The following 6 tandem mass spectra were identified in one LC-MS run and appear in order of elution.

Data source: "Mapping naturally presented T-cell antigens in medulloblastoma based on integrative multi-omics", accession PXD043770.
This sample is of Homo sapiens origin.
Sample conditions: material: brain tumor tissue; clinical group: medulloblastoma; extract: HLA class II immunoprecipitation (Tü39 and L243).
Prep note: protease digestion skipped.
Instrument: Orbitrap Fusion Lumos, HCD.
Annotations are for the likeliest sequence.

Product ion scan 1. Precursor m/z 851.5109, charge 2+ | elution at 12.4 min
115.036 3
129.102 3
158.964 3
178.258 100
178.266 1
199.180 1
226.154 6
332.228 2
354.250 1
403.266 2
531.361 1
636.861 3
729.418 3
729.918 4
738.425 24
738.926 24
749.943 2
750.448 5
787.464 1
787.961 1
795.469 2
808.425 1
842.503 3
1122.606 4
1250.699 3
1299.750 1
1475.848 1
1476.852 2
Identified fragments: 332.23 [y3+]; 403.27 [y4+]; 531.36 [y5+]; 1122.61 [y10+]; 1250.70 [y11+]; 1475.85 [y13+]; 738.43 [y13++]; 1299.75 [b11+]; 749.94 [b13++]; 129.10 [y1-H2O+]; 729.42 [y13-H2O++]; 729.92 [y13-NH3++]; 199.18 [a2+]; 842.50 [parent-H2O++]; 354.25 [int. PKK]; 738.93 [y13++ isotope]
Putative peptide: LLPKKTESHHKAKGK (almost certain)
Chemical formula: C76H132N24O20 | Theoretical neutral mass: 1701.0050 Da | Mass error: +1.3 ppm | Intensity explained: 38%

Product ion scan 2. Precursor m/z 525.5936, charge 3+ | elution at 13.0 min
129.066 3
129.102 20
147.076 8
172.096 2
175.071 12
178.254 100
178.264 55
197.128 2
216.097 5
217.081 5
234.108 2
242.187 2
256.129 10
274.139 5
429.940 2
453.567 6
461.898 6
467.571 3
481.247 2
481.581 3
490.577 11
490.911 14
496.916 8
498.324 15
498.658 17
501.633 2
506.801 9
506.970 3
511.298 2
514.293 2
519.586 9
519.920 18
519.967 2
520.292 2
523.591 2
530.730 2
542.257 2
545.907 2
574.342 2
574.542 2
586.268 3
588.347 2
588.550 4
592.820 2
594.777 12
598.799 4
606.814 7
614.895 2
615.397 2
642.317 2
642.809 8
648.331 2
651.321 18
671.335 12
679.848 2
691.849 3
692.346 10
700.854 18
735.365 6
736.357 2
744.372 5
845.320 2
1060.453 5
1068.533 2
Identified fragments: 234.11 [y2+]; 845.32 [y7+]; 1060.45 [y9+]; 530.73 [y9++]; 594.78 [y10++]; 651.32 [y11++]; 700.85 [y12++]; 467.57 [y12+++]; 744.37 [y13++]; 175.07 [b2+]; 274.14 [b3+]; 606.81 [b11++]; 671.34 [b12++]; 735.37 [b13++]; 216.10 [y2-H2O+]; 217.08 [y2-NH3+]; 586.27 [y10-NH3++]; 642.32 [y11-H2O++]; 642.81 [y11-NH3++]; 691.85 [y12-H2O++]; 692.35 [y12-NH3++]; 256.13 [b3-H2O+]; 147.08 [a2+]; 519.59 [parent-H2O+++]; 519.92 [parent-NH3+++]
Putative peptide: SSVLKSKEESHEQS (almost certain)
Chemical formula: C64H107N19O27 | Theoretical neutral mass: 1573.7584 Da | Mass error: +0.4 ppm | Intensity explained: 37%

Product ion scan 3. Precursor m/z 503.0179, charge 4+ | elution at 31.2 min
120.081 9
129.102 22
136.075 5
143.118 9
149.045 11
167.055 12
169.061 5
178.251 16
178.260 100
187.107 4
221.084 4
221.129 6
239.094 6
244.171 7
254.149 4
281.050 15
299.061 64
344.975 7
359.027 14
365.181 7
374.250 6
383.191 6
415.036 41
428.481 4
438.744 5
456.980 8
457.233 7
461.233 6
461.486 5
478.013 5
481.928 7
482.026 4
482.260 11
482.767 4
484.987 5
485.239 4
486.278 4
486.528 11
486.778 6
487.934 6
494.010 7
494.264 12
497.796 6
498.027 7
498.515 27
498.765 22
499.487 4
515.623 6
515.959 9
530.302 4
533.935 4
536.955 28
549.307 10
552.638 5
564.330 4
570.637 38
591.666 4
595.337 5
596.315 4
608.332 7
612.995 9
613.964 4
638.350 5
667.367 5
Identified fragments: 374.25 [y3+]; 244.17 [y4++]; 667.37 [y11++]; 487.93 [y12+++]; 536.96 [y13+++]; 570.64 [y14+++]; 608.33 [y15+++]; 457.23 [y8-NH3++]; 169.06 [b2-H2O+]; 383.19 [b4-H2O+]; 498.52 [parent-H2O++++]; 498.77 [parent-NH3++++]; 120.08 [Imm-F]
Putative peptide: EGLTFQM(+15.99)KKNAEELKAR (highly likely)
Chemical formula: C86H145N25O28S | Theoretical neutral mass: 2008.0412 Da | Mass error: +0.7 ppm | Intensity explained: 24%

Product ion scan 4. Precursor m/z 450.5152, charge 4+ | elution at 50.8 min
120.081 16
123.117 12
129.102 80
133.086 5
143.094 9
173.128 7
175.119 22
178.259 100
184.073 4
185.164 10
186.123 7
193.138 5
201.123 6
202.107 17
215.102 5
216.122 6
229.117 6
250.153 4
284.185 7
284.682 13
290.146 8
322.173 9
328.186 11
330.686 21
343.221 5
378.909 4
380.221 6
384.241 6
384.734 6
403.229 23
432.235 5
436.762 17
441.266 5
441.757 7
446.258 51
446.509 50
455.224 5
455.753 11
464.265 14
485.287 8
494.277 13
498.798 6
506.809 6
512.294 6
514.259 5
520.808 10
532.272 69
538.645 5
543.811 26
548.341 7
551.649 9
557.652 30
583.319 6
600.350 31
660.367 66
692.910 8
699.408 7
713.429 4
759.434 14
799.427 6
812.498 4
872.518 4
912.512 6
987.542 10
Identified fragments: 175.12 [y1+]; 290.15 [y2+]; 403.23 [y3+]; 532.27 [y4+]; 660.37 [y5+]; 330.69 [y5++]; 759.43 [y6+]; 380.22 [y6++]; 872.52 [y7+]; 436.76 [y7++]; 987.54 [y8+]; 494.28 [y8++]; 543.81 [y9++]; 692.91 [y12++]; 538.65 [y14+++]; 557.65 [y15+++]; 186.12 [b2+]; 600.35 [b6+]; 713.43 [b7+]; 812.50 [b8+]; 464.27 [b9++]; 520.81 [b10++]; 514.26 [y4-H2O+]; 322.17 [y5-NH3++]; 455.22 [b5-NH3+]; 583.32 [b6-NH3+]; 455.75 [b9-NH3++]; 512.29 [b10-NH3++]; 446.26 [parent-NH3++++]; 201.12 [int. DL-CO]; 215.10 [int. VD]; 229.12 [int. DL]; 328.19 [int. IVD]; 446.51 [parent-NH3++++ isotope]
Putative peptide: KGTQGKIVDLVKELDR (almost certain)
Chemical formula: C78H139N23O25 | Theoretical neutral mass: 1798.0312 Da | Mass error: +0.2 ppm | Intensity explained: 60%

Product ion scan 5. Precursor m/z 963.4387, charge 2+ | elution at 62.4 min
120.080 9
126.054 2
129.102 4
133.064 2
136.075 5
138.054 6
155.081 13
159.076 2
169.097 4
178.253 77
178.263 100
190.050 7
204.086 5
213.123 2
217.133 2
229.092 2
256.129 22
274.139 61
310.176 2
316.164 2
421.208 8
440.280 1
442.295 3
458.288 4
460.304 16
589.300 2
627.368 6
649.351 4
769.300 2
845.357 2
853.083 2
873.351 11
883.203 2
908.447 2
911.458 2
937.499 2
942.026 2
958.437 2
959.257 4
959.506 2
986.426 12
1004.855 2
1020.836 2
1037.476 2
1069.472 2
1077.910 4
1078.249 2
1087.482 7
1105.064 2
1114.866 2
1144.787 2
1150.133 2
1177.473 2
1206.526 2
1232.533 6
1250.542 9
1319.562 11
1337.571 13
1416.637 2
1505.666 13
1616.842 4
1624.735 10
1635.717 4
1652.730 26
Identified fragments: 274.14 [y3+]; 421.21 [y4+]; 589.30 [y6+]; 229.09 [b2+]; 873.35 [b8+]; 986.43 [b9+]; 1087.48 [b10+]; 1250.54 [b11+]; 1337.57 [b12+]; 1505.67 [b14+]; 1652.73 [b15+]; 159.08 [y2-H2O+]; 256.13 [y3-H2O+]; 1069.47 [b10-H2O+]; 1232.53 [b11-H2O+]; 1319.56 [b12-H2O+]; 1416.64 [b13-H2O+]; 1635.72 [b15-NH3+]; 845.36 [a8+]; 958.44 [a9+]; 1624.74 [a15+]; 155.08 [int. PG]; 169.10 [int. PA]; 316.16 [int. PAF]; 120.08 [Imm-F]; 136.08 [Imm-Y]
Putative peptide: NNADGTYHITYSPAFPGT (highly likely)
Chemical formula: C86H120N22O29 | Theoretical neutral mass: 1924.8592 Da | Mass error: +1.9 ppm | Intensity explained: 48%

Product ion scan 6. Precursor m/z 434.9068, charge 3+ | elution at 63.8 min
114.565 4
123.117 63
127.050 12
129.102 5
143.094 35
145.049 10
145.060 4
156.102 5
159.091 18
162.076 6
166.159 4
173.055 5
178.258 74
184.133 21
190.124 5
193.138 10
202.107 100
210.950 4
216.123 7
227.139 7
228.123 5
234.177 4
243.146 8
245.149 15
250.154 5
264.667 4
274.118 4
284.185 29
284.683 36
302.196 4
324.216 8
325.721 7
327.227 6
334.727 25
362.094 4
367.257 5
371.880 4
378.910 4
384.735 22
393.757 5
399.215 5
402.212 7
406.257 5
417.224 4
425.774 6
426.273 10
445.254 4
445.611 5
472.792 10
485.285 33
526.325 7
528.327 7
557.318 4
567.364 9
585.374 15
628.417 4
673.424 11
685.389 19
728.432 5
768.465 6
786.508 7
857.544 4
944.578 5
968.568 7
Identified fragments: 673.42 [y6+]; 786.51 [y7+]; 393.76 [y7++]; 857.54 [y8+]; 944.58 [y9+]; 472.79 [y9++]; 173.06 [b2+]; 129.10 [y1-H2O+]; 557.32 [y10-NH3++]; 145.06 [a2+]; 159.09 [Imm-W]
Putative peptide: GDWSALGKLLDK (highly likely)
Chemical formula: C59H95N15O18 | Theoretical neutral mass: 1301.6980 Da | Mass error: +0.5 ppm | Intensity explained: 10%